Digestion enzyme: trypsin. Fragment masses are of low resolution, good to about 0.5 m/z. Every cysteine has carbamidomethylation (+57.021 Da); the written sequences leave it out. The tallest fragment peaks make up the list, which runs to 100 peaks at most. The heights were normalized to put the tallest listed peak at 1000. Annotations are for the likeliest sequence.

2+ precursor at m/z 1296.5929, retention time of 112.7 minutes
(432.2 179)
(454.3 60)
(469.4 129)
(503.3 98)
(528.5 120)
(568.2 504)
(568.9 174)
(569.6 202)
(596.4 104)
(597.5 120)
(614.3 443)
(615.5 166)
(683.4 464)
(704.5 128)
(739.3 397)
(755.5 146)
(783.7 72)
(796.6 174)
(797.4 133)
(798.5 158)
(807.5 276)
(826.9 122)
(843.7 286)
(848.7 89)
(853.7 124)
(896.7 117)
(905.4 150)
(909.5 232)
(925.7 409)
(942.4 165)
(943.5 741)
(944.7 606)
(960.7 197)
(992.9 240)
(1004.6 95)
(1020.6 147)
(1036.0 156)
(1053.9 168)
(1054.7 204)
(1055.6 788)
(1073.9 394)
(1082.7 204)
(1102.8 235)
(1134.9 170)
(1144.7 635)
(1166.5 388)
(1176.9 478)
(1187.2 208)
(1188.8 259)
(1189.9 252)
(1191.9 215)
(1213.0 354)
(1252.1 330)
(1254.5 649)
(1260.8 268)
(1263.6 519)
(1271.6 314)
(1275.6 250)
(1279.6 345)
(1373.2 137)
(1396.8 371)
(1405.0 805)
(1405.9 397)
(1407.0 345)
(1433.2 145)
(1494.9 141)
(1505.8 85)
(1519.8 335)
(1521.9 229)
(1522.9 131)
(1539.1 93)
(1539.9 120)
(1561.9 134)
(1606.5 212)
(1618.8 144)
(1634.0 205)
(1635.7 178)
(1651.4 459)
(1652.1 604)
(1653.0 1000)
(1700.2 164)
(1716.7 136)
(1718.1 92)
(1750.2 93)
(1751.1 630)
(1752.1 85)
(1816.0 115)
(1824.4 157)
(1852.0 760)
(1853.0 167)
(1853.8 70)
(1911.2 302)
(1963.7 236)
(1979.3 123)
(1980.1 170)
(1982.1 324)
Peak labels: y4+ = 568.2; y5+ +D = 683.4; y6+ +L = 796.6; y7+ +F = 943.5; y11+ = 1405.0; y12+ +D = 1519.8; b6+ = 614.3; b8+ +KT = 843.7; b10+ +VM = 1073.9; b11+ +D = 1188.8; b14+ +DFA = 1521.9; b6-H2O+ = 596.4; b6-NH3+ = 597.5; b10-H2O+ = 1055.6; b6+ M+1 = 615.5; y11+ M+1 = 1405.9; b14+ M+1 = 1522.9
Assignment: ATAEQLKTVMDDFAQFLDTCCK
Reliability: 99%
Not ruled out: none
PTMs: only the fixed ones; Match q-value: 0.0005; Neutral mass: 2591.171 Da